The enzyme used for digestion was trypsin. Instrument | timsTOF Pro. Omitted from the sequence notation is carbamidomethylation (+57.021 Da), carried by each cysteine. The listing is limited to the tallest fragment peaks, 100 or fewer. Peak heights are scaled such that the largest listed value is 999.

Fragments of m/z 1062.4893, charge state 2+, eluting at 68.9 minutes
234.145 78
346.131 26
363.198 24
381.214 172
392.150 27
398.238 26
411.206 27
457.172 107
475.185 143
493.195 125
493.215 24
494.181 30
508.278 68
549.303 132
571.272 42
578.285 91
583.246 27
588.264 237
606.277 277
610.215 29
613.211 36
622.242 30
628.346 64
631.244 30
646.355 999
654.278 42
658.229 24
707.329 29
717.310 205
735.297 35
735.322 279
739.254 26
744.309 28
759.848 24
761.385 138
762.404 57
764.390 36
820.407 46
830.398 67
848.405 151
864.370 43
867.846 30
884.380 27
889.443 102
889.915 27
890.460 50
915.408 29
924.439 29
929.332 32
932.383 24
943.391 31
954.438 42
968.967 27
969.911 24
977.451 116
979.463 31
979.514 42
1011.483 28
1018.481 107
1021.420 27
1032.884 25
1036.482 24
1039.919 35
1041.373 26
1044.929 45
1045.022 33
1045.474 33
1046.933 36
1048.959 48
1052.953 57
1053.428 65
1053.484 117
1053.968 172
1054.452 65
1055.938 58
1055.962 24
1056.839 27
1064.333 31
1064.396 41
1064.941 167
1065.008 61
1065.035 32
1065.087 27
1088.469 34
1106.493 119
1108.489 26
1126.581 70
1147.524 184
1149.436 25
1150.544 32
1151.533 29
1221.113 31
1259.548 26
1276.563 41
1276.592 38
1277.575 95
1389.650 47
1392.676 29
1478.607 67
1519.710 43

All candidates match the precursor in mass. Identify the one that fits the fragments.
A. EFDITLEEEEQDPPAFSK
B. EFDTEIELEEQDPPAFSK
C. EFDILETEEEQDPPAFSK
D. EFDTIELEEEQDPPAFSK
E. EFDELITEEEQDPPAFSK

Answer: D, EFDTIELEEEQDPPAFSK. b and y ions matched to peaks: 17 for A, 18 for B, 15 for C, 20 for D and 15 for E.

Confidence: 99%
Peak annotations:
646.355	y6
735.322	b6
606.277	b5
588.264	b5-H2O
717.310	b6-H2O
1147.524	y10
381.214	y3
1053.968	precursor-NH3^2
848.405	b7
475.185	b4-H2O
761.385	y7
549.303	y5
493.195	b4
1106.493	b9
1053.484	precursor-H2O^2
977.451	b8
1018.481	y9
889.443	y8
578.285	a5
234.145	y2
1478.607	b12
830.398	b7-H2O
628.346	y6-H2O
1389.650	y12
820.407	a7
1276.563	y11
1088.469	b9-H2O
924.439	y16^2
707.329	a6
392.150	b3
1259.548	y11-NH3
363.198	y3-H2O
759.848	y13^2